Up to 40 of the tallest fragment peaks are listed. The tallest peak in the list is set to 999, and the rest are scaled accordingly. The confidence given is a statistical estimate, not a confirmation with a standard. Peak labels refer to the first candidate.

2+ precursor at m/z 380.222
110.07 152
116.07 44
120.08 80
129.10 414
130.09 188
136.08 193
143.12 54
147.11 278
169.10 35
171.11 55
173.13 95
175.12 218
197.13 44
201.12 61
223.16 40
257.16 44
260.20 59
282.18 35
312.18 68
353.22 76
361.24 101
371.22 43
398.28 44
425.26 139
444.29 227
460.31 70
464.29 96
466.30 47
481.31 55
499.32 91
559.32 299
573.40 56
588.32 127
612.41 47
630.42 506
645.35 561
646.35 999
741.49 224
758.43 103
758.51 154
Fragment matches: 175.12 = y1+ | 444.29 = y4+ | 559.32 = y5+ | 646.35 = y6+ | 201.12 = b2+ | 257.16 = y2-NH3+ | 173.13 = a2+
Leading candidate: ISDAVVR
Est. probability: 0.90
Other contenders: n/a
Modifications: none
Elemental formula: C32H58N10O11
Theoretical neutral mass: 758.4287 Da
Intensity explained: 31%
Bond coverage: 4 of 6
Residues the ladder does not order: A4-V6
Apparently also in the isolation window: KGIVTIK, 2+, precursor 379.76. Ions: 147.11 = y1+ | 260.20 = y2+ | 361.24 = y3+ | 398.28 = b4+ | 460.31 = y4+ | 499.32 = b5+ | 573.40 = y5+ | 612.41 = b6+ | 630.42 = y6+

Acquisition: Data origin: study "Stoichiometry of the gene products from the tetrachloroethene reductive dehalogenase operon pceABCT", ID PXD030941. Enzymatic digestion was performed using trypsin. Data acquired on Orbitrap Exploris 480.